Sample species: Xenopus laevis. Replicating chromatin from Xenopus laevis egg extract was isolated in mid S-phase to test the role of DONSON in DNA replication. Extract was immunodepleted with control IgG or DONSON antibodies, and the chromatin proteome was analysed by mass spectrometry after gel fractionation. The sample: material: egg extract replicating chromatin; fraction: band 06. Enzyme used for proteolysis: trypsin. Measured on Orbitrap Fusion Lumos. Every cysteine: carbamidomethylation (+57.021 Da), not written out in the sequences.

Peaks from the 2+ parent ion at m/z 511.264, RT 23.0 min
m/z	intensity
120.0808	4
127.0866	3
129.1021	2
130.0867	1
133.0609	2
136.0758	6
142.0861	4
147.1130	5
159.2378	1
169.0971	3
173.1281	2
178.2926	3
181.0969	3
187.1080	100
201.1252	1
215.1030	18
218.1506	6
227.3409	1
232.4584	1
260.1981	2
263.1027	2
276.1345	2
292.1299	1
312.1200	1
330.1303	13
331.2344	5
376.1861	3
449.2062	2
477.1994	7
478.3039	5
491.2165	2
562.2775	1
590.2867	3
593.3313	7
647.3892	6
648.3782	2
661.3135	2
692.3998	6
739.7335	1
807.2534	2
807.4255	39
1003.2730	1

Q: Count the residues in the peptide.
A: 9 residues long.

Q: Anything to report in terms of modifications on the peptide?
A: No modifications to list.

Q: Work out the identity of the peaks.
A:
* 147.1130 = y1
* 218.1506 = y2
* 331.2344 = y3
* 478.3039 = y4
* 593.3313 = y5
* 692.3998 = y6
* 807.4255 = y7
* 215.1030 = b2
* 330.1303 = b3
* 129.1021 = y1-18
* 130.0867 = y1-17
* 201.1252 = y2-17
* 312.1200 = b3-18
* 187.1080 = a2
* 263.1027 = internal-DF
* 376.1861 = internal-DFL
* 477.1994 = internal-DVDF
* 120.0808 = immonium F

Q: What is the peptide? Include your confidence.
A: DVDVDFLAK, 0.99

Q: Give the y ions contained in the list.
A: y1, y2, y3, y4, y5, y6 and y7.

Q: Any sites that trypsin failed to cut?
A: No missed cleavages.

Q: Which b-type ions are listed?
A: b2 and b3.

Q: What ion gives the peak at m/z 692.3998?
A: The peak at m/z 692.3998 is assigned to y6, which represents the last 6 residues (VDFLAK), charge 1+.